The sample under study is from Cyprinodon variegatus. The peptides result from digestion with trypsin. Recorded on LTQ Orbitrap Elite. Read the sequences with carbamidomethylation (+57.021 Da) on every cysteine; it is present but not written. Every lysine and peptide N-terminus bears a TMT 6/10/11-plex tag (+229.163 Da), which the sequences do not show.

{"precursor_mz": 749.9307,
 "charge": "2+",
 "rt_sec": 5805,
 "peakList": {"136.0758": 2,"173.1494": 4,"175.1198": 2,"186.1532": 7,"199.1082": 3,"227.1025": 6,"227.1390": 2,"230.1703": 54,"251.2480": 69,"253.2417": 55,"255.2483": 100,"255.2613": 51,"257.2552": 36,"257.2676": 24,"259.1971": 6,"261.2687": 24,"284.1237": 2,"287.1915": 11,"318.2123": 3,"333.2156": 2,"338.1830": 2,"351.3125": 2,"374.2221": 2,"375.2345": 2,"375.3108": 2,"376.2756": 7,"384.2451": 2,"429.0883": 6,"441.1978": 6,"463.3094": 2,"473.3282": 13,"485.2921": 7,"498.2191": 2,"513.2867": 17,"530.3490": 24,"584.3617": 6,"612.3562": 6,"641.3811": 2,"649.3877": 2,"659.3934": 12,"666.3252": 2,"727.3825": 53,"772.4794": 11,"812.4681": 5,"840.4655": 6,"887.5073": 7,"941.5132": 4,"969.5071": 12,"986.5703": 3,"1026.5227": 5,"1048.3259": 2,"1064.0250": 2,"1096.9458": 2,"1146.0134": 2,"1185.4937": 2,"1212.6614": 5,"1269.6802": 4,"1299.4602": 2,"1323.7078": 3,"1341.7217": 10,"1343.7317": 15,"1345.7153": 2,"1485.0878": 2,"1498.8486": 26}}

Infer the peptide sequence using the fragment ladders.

A neutral mass of 1497.847 Da follows from the precursor at m/z 749.9307 with charge 2+.

y series, C-terminal end first, starting from the mass of water plus a proton (19.018):
y1 376.2756: +357.2578 = K(+229.16)
y2 473.3282: +97.0526 = P
y3 530.3490: +57.0208 = G
y4 659.3934: +129.0444 = E
y5 772.4794: +113.0860 = L/I
y6 887.5073: +115.0279 = D
y7 986.5703: +99.0630 = V
y9 1212.6614: +226.0911 = perhaps E + P (order unknown)
Delta mass, final y ion to intact peptide (MH+): 286.19 = G with the terminal +229.16

b series, N-terminal residue first, counted from a proton (1.007):
b1 287.1915: +286.1842 = G with the terminal +229.16
b2 384.2451: +97.0536 = P
b3 513.2867: +129.0416 = E
b4 612.3562: +99.0695 = V
b5 727.3825: +115.0263 = D
b6 840.4655: +113.0830 = L/I
b7 969.5071: +129.0416 = E
b8 1026.5227: +57.0156 = G
From the final b ion to the whole peptide (MH+ minus water): 454.32 = perhaps K(+229.16) + P (order unknown)

The peptide that matches is GPEVDIEGPK, with a calculated mass of 1497.844 Da. Note that the steps do not separate L from I.

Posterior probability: 0.99
Fragment ions:
- intact tag, 230.1703
- a1, 259.1971
- int EGP, 284.1237
- b1, 287.1915
- y1, 376.2756
- b2, 384.2451
- int PEVD, 441.1978
- y2, 473.3282
- a3, 485.2921
- b3, 513.2867
- y3, 530.3490
- a4, 584.3617
- b4, 612.3562
- y4-H2O, 641.3811
- y4, 659.3934
- b5, 727.3825
- y5, 772.4794
- a6, 812.4681
- b6, 840.4655
- y6, 887.5073
- a7, 941.5132
- b7, 969.5071
- y7, 986.5703
- b8, 1026.5227
- y9, 1212.6614
- precursor, 1498.8486